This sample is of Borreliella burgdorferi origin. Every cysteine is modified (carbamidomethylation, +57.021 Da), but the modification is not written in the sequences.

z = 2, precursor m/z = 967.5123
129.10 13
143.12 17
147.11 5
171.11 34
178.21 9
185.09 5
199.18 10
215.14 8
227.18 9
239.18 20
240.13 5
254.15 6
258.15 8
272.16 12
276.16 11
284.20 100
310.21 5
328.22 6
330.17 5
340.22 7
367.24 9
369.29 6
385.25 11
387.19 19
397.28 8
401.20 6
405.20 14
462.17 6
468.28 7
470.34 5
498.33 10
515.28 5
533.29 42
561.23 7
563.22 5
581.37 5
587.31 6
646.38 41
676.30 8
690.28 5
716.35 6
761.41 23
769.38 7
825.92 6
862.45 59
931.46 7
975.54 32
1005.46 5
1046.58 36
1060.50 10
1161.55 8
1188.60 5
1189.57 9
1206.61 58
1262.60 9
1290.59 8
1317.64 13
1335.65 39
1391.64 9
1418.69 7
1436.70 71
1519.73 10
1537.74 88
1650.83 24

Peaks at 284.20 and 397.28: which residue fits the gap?
Spacing 113.08 -> leucine or isoleucine (L/I), residue mass 113.08.

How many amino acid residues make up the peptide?
Number of residues: 17.

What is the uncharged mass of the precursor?
It is 1933.010 Da, since (m/z − 1.00728) × 2 gives that value.

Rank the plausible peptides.
GLLLTTECAITDIKEEK [0.99]

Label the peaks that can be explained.
284.20 is b3, 1537.74 is y13, 1436.70 is y12, 862.45 is y7, 1206.61 is y10, 533.29 is y4, 646.38 is y5, 1335.65 is y11, 1046.58 is y9, 171.11 is b2, 975.54 is y8, 1650.83 is y14, 761.41 is y6, 387.19 is y3-H2O, 143.12 is a2, 405.20 is y3, 129.10 is y1-H2O, 1317.64 is y11-H2O, 276.16 is y2, 498.33 is b5, 1519.73 is y13-H2O, 199.18 is int(LL-CO), 227.18 is int(LL), 258.15 is y2-H2O, 397.28 is b4, 215.14 is int(LT), 769.38 is y13 2+, 1418.69 is y12-H2O, 369.29 is a4, 328.22 is int(LLT), 462.17 is int(TECA), 825.92 is y14 2+, 401.20 is int(AITD), 515.28 is y4-H2O, 330.17 is int(ITD), 1188.60 is y10-H2O, 147.11 is y1, 470.34 is a5, 581.37 is b6-H2O, 310.21 is int(LLT-H2O)

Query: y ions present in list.
y1, y2, y3, y4, y5, y6, y7, y8, y9, y10, y11, y12, y13 and y14.